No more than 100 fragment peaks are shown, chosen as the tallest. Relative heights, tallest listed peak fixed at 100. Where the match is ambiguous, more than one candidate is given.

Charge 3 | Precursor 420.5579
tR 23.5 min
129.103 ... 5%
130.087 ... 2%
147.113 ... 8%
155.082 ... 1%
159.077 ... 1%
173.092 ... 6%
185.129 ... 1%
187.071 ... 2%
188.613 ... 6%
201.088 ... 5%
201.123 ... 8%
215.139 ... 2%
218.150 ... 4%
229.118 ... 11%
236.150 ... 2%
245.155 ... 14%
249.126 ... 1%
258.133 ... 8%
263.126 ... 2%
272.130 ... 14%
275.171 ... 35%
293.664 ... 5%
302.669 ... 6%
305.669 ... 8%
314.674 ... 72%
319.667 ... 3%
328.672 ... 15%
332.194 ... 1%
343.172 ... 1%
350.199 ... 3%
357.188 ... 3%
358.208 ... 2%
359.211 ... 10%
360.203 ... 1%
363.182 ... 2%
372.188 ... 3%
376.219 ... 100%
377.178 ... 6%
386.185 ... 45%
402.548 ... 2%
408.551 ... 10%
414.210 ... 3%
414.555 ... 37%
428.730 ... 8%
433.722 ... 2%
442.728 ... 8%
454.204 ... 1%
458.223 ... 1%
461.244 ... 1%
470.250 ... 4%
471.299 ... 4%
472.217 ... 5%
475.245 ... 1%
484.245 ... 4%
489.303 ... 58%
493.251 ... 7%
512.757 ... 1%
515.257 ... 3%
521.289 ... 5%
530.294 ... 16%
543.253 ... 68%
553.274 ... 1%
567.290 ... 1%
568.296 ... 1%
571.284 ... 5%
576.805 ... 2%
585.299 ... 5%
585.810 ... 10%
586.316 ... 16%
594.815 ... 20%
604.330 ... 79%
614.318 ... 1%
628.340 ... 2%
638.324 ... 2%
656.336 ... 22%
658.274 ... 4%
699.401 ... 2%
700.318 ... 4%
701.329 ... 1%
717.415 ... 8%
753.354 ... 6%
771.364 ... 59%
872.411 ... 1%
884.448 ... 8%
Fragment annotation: 147.113 is y1 | 218.150 is y2 | 275.171 is y3 | 376.219 is y4 | 188.613 is y4^2 | 489.303 is y5 | 245.155 is y5^2 | 604.330 is y6 | 302.669 is y6^2 | 717.415 is y7 | 359.211 is y7^2 | 530.294 is y10^2 | 594.815 is y11^2 | 201.088 is b2 | 357.188 is b3 | 414.210 is b4 | 543.253 is b5 | 272.130 is b5^2 | 656.336 is b6 | 328.672 is b6^2 | 771.364 is b7 | 386.185 is b7^2 | 884.448 is b8 | 442.728 is b8^2 | 493.251 is b9^2 | 129.103 is y1-H2O | 130.087 is y1-NH3 | 201.123 is y2-NH3 | 358.208 is y4-H2O | 236.150 is y5-H2O^2 | 586.316 is y6-H2O | 293.664 is y6-H2O^2 | 699.401 is y7-H2O | 521.289 is y10-H2O^2 | 585.810 is y11-H2O^2 | 263.126 is b5-H2O^2 | 638.324 is b6-H2O | 319.667 is b6-H2O^2 | 753.354 is b7-H2O | 377.178 is b7-H2O^2 | 433.722 is b8-H2O^2 | 484.245 is b9-H2O^2 | 512.757 is b10-H2O^2 | 173.092 is a2 | 515.257 is a5 | 628.340 is a6 | 414.555 is p-H2O^3 | 159.077 is int. TG | 187.071 is int. GE | 215.139 is int. LT | 229.118 is int. LD | 343.172 is int. ERG | 472.217 is int. ERGE
Possible identities:
* AERGELDLTGAK, high
PTMs: none | Theoretical neutral mass: 1258.6517 Da | Mass error: +0.1 ppm | Bonds covered: 11 of 11 | Precursor neutral mass: 1258.652 Da | Stretches of unproven order: none

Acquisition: Recorded for this sample: run type: standard. Fragmentation = HCD. Source: synthetic peptides.